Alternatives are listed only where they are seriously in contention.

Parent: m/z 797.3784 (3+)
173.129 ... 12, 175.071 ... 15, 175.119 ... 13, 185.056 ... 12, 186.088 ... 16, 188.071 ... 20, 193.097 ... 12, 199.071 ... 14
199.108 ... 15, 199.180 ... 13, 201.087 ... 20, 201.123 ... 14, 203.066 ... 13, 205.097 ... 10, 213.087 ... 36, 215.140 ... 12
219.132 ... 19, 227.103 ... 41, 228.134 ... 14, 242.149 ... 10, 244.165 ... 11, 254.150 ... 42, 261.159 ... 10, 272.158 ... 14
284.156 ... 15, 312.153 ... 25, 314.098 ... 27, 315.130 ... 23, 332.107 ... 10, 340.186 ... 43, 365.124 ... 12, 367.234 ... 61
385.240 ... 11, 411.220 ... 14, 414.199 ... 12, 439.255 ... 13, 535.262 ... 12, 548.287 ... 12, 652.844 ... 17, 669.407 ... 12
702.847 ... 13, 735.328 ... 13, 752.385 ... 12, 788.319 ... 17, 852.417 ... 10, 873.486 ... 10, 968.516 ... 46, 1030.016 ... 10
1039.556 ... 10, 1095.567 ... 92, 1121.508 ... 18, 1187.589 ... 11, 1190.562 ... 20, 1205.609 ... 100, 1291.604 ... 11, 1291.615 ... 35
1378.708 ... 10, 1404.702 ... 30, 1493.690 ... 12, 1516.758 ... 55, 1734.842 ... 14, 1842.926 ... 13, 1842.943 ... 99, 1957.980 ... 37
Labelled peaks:
175.119	y1 +R
1190.562	y10
1291.615	y11 +T
1404.702	y12 +I
702.847	y12++
752.385	y13++ +V
1842.943	y16 +PEL
1957.980	y17 +D
1030.016	y18++ +T
203.066	b2 +DS
332.107	b3 +E
185.056	b2-H2O
314.098	b3-H2O
175.071	a2
254.150	internal ITG-H2O
272.158	internal ITG
340.186	internal PEL
439.255	internal PELV
ID: DSETDPELVITGEEKDIQESR (prob. 90%)
Molecular formula: C98H160N26O43 | Mass error: +0.0 ppm | Protein match: Transport and Golgi organization protein 1 homolog (Mia3, Q8BI84) | Residues: 440-460 | Organism: Mus musculus | Order taken from the database: D1-S2, P6-L8, G12-S20

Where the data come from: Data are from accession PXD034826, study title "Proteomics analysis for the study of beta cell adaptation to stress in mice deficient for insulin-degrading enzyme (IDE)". The analysed material came from Mus musculus. The study asks how deficiency of insulin-degrading enzyme (IDE) affects protein homeostasis and the unfolded protein response in pancreatic beta cells. Islets from three IDE knockout and three wild-type non-obese diabetic (NOD) mice were compared by label-free proteomics, each sample injected three times. Conditions of this sample: strain: NOD; material: pancreatic islets. Proteolysis: trypsin. MS used: timsTOF. Peaks come from MaxQuant's processed lists, in which most multiply charged fragments are given as 1+.